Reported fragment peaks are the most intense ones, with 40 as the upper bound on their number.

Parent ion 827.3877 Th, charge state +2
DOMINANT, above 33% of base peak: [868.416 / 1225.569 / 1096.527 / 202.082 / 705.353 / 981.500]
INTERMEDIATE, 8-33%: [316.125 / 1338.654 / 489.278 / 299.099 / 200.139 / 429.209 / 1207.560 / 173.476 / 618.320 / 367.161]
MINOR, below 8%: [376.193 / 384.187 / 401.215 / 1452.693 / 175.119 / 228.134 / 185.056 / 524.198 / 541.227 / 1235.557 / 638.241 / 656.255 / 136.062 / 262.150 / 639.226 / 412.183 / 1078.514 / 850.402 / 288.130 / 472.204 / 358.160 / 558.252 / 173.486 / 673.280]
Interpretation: SNNLEDIYSELNSR 99%
Chemical formula: C68H108N20O28
Theoretical neutral mass: 1652.7642 Da
Share of listed intensity explained: 92%
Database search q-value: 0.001
Source protein: Uncharacterized protein (K1I37_02080, T0CFM8)
Position in protein: 63-76
Organism: Alicyclobacillus acidoterrestris
Stretches of unproven order: S1-N2
Annotation: y1 at 175.119; b2-NH3 at 185.056; internal NL-CO at 200.139; b2 at 202.082; internal NL at 228.134; y2 at 262.150; a3 at 288.130; b3-NH3 at 299.099; b3 at 316.125; internal LED at 358.160; y3 at 376.193; a4 at 401.215; b4-NH3 at 412.183; b4 at 429.209; internal NLED at 472.204; y4 at 489.278; b5-NH3 at 541.227; b5 at 558.252; y5 at 618.320; b6-NH3 at 656.255; b6 at 673.280; y6 at 705.353; y7-H2O at 850.402; y7 at 868.416; y8 at 981.500; y9-H2O at 1078.514; y9 at 1096.527; y10-H2O at 1207.560; y10 at 1225.569; y11 at 1338.654; y12 at 1452.693

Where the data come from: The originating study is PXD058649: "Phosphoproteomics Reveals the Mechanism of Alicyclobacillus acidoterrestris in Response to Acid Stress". The sample was taken from Alicyclobacillus acidoterrestris. Sample conditions: material: cells; medium: AAM medium. The digesting enzyme was trypsin. Acquisition details: instrument Q Exactive HF, fragmentation HCD.